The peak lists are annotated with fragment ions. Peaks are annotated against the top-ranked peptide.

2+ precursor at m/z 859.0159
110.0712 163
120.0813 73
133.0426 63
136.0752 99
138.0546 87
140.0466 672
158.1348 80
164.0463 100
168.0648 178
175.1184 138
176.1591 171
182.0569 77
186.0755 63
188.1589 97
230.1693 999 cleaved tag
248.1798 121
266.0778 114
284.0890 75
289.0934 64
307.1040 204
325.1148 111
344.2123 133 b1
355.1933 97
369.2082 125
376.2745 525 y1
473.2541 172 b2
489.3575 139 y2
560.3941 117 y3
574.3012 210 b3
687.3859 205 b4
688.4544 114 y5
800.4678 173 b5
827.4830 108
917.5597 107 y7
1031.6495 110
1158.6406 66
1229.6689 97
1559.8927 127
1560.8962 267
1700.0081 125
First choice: [+229.1629]-NETLLTQGAALK[+229.1629] - almost certain
Modifications: a TMT 6/10/11-plex tag on the N-terminus and a TMT 6/10/11-plex tag on K12; Molecular formula: C70[13C]8H135N17[15N]2O23; Mass error: -0.9 ppm; Intensity explained: 43%; Bonds covered: 9 of 11; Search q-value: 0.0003; Residues whose order the peaks leave open: T6-Q7, G8-A9

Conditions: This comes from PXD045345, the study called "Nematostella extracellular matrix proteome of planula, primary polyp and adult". The specimen is from Nematostella vectensis. The sample: material: decellularized mesoglea (extracellular matrix). The protease used was trypsin. Instrument: Q Exactive.